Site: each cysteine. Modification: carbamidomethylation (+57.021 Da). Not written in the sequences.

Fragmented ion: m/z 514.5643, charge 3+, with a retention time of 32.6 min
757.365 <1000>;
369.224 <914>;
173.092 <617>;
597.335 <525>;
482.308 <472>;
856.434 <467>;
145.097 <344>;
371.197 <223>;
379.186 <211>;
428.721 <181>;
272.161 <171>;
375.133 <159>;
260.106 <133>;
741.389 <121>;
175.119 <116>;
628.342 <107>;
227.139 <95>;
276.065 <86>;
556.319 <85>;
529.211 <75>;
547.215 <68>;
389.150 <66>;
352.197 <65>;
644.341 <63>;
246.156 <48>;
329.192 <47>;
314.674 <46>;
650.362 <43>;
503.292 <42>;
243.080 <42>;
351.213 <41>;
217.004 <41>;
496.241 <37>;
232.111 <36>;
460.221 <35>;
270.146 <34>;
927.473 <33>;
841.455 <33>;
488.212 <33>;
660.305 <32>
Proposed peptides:
1. HNYGGM(ox)ESFTVQR 0.90
Mods: oxidation on M6
Elemental formula: C65H96N20O22S
Monoisotopic mass: 1540.6729 Da
Precursor mass error: -1.2 ppm
Matched intensity: 4%
Cleavages seen: 4 of 12
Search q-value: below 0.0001
Neutral mass: 1540.671 Da
Residues the ladder does not order: H1-G5, M6-S8, T10-Q12
Identified fragments:
175.119 → y1
503.292 → y4
529.211 → b5
650.362 → y5
Probable co-eluting peptide: TAVCDIPPR, charge 2, m/z 514.76; its peaks: b2 173.092, b3 272.161, y3 369.224, y4 482.308, b5 547.215, y5 597.335, b6 660.305, y6 757.365, y7 856.434, y8 927.473

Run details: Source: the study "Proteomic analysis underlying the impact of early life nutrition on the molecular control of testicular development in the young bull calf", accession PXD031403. Species of origin: Bos taurus. The sample: material: testes parenchyma. The proteins underwent trypsin digestion. Setup: Q Exactive, HCD.